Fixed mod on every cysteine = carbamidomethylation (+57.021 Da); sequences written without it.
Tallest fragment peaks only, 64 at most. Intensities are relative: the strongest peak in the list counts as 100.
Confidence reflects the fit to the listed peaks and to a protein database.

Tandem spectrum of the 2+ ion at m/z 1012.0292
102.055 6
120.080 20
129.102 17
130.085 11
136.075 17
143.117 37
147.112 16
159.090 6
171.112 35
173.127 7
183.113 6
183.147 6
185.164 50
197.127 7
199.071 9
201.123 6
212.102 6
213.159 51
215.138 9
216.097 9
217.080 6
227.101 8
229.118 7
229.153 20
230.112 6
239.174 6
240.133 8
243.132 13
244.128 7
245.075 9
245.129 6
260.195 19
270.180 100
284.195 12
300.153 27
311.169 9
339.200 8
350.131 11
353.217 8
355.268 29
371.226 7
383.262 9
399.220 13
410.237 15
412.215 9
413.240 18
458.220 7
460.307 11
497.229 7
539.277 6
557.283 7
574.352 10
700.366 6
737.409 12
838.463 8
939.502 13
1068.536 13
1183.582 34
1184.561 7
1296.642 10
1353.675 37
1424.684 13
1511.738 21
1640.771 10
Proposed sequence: VLGLESAGIDETTYNSILK (firm)
Modifications: none | Molecular formula: C89H147N21O32 | Backbone bonds with an ion: 15 of 18 | Precursor neutral mass: 2022.044 Da
Identified fragments:
270.18 b3
213.16 b2
185.16 a2
1353.68 y12
143.12 LG-28 internal
171.11 LG internal
1183.58 y10
355.27 y3-18
300.15 GLE internal
1511.74 y14
260.20 y2
129.10 y1-18
136.08 immonium Y
147.11 y1
243.13 LE internal
939.50 y8
1068.54 y9
284.20 LGL internal
737.41 y6
130.09 y1-17
460.31 y4
1296.64 y11
574.35 y5
1640.77 y15
216.10 SAG internal
199.07 ES-18 internal
383.26 b4
215.14 LE-28 internal
245.08 DE internal
838.46 y7
229.12 ID internal
173.13 SI-28 internal
217.08 ES internal
183.11 SI-18 internal
102.06 immonium E
201.12 SI internal

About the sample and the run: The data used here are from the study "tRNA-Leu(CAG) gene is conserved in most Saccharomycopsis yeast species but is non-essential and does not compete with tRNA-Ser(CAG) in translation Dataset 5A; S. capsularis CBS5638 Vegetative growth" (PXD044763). The sample is from Saccharomycopsis capsularis. Conditions of this sample: strain: CBS5638; material: cells; time: 3 days (vegetative growth); medium: YPD agar. Protease for the digest: trypsin. Instrument: Q Exactive (fragmentation by HCD).